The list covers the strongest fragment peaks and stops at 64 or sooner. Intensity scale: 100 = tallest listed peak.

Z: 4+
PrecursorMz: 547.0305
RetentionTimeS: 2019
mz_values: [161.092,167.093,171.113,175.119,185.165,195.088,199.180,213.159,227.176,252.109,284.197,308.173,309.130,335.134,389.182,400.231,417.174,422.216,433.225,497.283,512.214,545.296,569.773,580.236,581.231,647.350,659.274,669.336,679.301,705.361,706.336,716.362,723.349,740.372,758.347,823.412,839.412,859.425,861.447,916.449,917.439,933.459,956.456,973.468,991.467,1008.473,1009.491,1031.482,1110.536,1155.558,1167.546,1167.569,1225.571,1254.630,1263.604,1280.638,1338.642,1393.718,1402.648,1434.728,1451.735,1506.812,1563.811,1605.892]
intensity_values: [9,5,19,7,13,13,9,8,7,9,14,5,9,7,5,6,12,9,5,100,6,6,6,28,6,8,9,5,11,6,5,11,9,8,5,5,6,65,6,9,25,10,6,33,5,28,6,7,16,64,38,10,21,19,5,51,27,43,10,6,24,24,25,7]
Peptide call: [+57.0215]-TSGNYVIIIGHNPDENKTR 0.70 or something unlisted 0.30
Observed mass: 2184.093 Da
Interpreted peaks:
- 175.12: y1
- 284.20: int. IIG
- 308.17: int. IGH
- 309.13: int. GHN
- 335.13: int. GNY
- 417.17: b4
- 422.22: int. IGHN
- 580.24: b5
- 647.35: y5
- 679.30: b6
- 859.43: y7
- 956.46: y8-NH3
- 973.47: y8
- 1110.54: y9
- 1167.55: y10
- 1263.60: y11-NH3
- 1280.64: y11
- 1393.72: y12
- 1506.81: y13
- 1605.89: y14

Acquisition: Taxonomy: Candida albicans. The sample: strain: T0; genotype: wild type; material: cells; medium: YPD; time: exponential phase (OD 1.0-1.5). Proteins were digested with trypsin. For these measurements the instrument was Q Exactive.